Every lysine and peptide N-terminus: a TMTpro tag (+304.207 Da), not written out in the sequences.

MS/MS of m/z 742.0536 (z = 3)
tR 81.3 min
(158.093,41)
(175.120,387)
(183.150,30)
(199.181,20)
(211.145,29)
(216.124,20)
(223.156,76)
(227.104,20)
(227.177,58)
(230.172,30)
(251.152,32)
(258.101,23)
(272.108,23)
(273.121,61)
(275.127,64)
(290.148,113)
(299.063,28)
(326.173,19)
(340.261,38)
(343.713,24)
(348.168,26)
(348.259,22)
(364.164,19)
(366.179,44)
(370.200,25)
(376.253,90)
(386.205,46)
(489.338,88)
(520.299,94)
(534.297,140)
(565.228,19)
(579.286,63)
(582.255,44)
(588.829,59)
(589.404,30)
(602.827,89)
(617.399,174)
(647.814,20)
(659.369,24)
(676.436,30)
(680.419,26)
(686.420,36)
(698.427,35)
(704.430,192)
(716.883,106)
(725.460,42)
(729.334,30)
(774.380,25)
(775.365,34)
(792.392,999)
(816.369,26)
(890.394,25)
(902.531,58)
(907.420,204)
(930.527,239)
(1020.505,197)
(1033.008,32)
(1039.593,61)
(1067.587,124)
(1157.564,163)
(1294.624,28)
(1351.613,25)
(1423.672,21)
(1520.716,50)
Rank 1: ALQSPEHHIDPIYEDR
Confidence: very strong
Mods: only the fixed ones
Elemental formula: C92[13C]7H151N25[15N]2O31
Intensity explained: 86%
Bonds covered: 13 of 15
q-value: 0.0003
Protein match: Catenin delta-2 (Ctnnd2, O35927)
Protein positions: 409-424
Protein's organism: Mus musculus
Fragment ions:
158.09 y1-NH3
175.12 y1
183.15 internal-PI-CO
211.15 internal-PI
223.16 internal-HI-CO
227.10 internal-PE
251.15 internal-HI
273.12 y2-NH3
275.13 internal-HH
290.15 y2
326.17 internal-IDP
348.26 a1
364.16 internal-PEH
366.18 internal-HID
376.25 b1
489.34 b2
534.30 b7++
565.23 y4-NH3
579.29 y9++
582.26 y4
589.40 a3
602.83 b8++
617.40 b3
647.81 y10++
659.37 b9++
676.44 a4
686.42 b4-H2O
704.43 b4
716.88 b10++
729.33 internal-PEHHID
774.38 y6-H2O
775.37 y6-NH3
792.39 y6
890.39 y7-NH3
902.53 a6
907.42 y7
930.53 b6
1020.51 y8
1039.59 a7
1067.59 b7
1157.56 y9
1294.62 y10
1423.67 y11
1520.72 y12

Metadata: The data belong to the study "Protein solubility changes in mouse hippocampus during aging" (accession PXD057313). The sample comes from Mus musculus. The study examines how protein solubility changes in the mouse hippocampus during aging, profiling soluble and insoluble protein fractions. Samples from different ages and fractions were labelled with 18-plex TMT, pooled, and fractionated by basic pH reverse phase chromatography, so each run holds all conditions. Sample conditions: run type: fraction series; material: hippocampus; fraction: 27. The protease used was trypsin. Mass spectrometer: Orbitrap Exploris 480. Fragmentation method: HCD.